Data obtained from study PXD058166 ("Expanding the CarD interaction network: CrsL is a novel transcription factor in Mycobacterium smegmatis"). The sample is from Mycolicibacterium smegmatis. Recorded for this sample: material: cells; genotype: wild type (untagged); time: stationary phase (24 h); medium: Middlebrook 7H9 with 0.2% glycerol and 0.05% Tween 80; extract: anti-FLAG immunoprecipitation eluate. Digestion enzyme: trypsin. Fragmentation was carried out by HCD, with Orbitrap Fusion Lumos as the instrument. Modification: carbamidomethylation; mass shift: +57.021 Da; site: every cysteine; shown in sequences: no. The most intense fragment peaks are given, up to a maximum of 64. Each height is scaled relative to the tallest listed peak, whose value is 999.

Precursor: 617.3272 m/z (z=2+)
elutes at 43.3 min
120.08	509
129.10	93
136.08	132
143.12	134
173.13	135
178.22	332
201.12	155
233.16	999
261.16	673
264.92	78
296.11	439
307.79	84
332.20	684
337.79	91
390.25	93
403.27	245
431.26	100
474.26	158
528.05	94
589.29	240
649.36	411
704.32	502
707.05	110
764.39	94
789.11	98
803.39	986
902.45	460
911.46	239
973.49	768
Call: FLAVVDDVAER, high, 99%
Elemental formula: C55H88N14O18
Calculated mass: 1232.6401 Da
Share of listed intensity explained: 69%
Protein: Protein translocase subunit SecA 1 (secA1, P71533)
Taxon: Mycolicibacterium smegmatis
Residues whose order the peaks leave open: F1-L2, V8-R11
Annotation:
120.08 imm. F
233.16 a2+
261.16 b2+
332.20 b3+
403.27 a4+
431.26 b4+
474.26 y4+
589.29 y5+
704.32 y6+
803.39 y7+
902.45 y8+
973.49 y9+